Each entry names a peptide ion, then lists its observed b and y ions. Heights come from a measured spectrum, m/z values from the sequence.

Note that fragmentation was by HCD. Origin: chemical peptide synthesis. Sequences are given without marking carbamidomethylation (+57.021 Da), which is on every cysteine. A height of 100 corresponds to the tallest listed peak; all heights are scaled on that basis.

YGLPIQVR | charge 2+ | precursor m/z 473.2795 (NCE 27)
175.119	2	y1+
221.092	24	b2+
274.187	1	y2+
306.695	47	y5++
334.176	7	b3+
363.237	8	y6++
402.246	7	y3+
515.330	6	y4+
612.383	100	y5+
725.467	4	y6+
782.488	11	y7+

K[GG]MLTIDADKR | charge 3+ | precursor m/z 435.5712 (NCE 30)
152.111	4	y2++
175.119	17	y1+
209.624	3	y3++
245.143	31	y4++
294.662	1	b4++
302.656	20	y5++
303.214	76	y2+
359.198	15	y6++
374.186	11	b2+
409.722	22	y7++
418.241	18	y3+
466.264	43	y8++
487.270	18	b3+
489.278	34	y4+
531.784	21	y9++
588.317	23	b4+
604.305	100	y5+
701.401	3	b5+
717.389	30	y6+
816.428	2	b6+
818.437	30	y7+
931.521	11	y8+
1062.561	4	y9+

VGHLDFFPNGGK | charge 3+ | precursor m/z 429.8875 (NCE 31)
147.113	6	y1+
204.134	6	y2+
236.629	25	y5++
261.156	32	y3+
261.637	3	b5++
294.156	12	b3+
310.164	1	y6++
375.199	30	y4+
407.240	5	b4+
472.251	100	y5+
522.267	23	b5+
571.275	3	b11++
619.320	3	y6+
669.336	33	b6+
816.404	3	b7+

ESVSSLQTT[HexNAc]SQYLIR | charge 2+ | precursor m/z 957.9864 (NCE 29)
175.119	100	y1+
217.082	39	b2+
288.203	69	y2+
316.150	21	b3+
401.287	59	y3+
403.182	38	b4+
490.214	14	b5+
564.350	69	y4+
692.409	43	y5+
779.441	78	y6+
1083.568	19	y7+
1184.616	40	y8+
1312.674	61	y9+

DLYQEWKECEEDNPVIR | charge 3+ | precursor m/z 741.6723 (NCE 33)
175.119	45	y1+
229.118	66	b2+
242.666	12	y4++
288.203	23	y2+
387.271	9	y3+
392.182	16	b3+
484.324	100	y4+
598.367	70	y5+
649.283	11	b5+
694.827	46	y11++
713.394	57	y6+
787.867	32	y12++
835.362	5	b6+
842.437	39	y7+
852.388	27	y13++
916.418	18	y14++
971.479	34	y8+
997.949	25	y15++
1092.500	5	b8+
1131.510	46	y9+
1260.552	57	y10+
1388.647	12	y11+